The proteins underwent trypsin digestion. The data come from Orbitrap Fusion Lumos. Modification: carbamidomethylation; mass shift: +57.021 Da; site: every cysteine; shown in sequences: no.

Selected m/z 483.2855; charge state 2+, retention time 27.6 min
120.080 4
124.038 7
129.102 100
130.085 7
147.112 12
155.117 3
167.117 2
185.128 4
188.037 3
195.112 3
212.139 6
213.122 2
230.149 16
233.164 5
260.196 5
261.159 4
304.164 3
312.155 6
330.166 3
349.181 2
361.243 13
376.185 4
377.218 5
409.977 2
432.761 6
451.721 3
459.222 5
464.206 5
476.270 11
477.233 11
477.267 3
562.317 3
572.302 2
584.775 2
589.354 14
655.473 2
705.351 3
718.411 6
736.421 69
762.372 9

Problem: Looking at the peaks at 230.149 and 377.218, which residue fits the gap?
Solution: Gap: 147.069 | Match: phenylalanine (F) | Residue mass: 147.068

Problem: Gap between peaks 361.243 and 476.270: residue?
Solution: Observed 115.027, residue mass 115.027, matched to aspartate (D).

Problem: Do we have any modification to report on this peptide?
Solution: The answer is no.

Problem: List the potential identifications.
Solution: TKFIDTLK (prob. 0.99)

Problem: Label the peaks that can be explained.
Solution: 120.08 Imm-F, 129.10 y1-H2O, 130.09 y1-NH3, 147.11 y1, 212.14 b2-H2O, 213.12 b2-NH3, 230.15 b2, 233.16 internal FI-CO, 260.20 y2, 261.16 internal FI, 312.16 internal IDT-H2O, 330.17 internal IDT, 361.24 y3, 376.19 internal FID, 377.22 b3, 432.76 y7 2+, 476.27 y4, 477.23 internal FIDT, 589.35 y5, 718.41 y6-H2O, 736.42 y6

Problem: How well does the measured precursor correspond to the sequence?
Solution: Calculated m/z 483.2869 implies an error of -3.0 ppm.

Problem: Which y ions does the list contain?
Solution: y1, y2, y3, y4, y5, y6 and y7.